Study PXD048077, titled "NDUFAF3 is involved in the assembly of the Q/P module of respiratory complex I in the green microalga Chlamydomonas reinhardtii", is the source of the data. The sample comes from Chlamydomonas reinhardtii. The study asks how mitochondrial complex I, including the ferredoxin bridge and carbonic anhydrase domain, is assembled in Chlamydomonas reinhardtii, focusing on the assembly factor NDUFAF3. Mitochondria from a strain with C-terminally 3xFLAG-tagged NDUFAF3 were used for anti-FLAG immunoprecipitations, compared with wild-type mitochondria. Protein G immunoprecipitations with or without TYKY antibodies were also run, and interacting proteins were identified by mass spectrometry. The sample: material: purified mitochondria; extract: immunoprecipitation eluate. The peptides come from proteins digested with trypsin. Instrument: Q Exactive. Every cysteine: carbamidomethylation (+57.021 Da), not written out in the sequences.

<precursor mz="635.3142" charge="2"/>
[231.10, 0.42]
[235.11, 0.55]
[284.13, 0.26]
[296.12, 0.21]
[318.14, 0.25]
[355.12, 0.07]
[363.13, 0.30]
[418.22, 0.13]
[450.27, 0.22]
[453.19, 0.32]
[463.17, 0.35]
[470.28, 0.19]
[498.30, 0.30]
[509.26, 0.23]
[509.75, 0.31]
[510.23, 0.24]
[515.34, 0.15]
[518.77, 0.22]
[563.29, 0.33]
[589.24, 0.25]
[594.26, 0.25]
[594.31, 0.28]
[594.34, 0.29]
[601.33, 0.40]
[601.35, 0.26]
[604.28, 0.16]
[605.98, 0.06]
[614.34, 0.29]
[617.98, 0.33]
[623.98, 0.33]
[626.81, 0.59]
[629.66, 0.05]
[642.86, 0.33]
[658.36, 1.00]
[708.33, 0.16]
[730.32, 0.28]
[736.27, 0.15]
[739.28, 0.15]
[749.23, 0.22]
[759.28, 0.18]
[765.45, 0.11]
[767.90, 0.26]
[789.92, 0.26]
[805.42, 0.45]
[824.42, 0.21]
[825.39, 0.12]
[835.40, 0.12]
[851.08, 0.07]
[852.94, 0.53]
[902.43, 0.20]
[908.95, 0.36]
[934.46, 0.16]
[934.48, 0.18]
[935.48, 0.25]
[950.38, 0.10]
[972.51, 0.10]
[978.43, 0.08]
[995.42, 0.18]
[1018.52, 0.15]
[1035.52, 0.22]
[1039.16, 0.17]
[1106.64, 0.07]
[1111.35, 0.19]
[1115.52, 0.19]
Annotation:
- b(2), 235.11
- b(3)-H2O, 318.14
- y(9)-H2O^2+, 509.26
- y(9)-NH3^2+, 509.75
- b(5)-H2O, 594.26
- y(5), 601.33
- y(6), 658.36
- y(7), 805.42
- y(8), 934.48
- y(9), 1035.52
Plausible peptides:
1) YATEFGM(ox)PLPK (confident)
Modifications: oxidation on M7; Chemical formula: C59H88N12O17S; Precursor error: +2.2 ppm; Cleavages seen: 5 of 10; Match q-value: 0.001; Taxon: Chlamydomonas reinhardtii; Observed mass: 1268.614 Da; Order not shown by the fragments: Y1-A2, M7-K11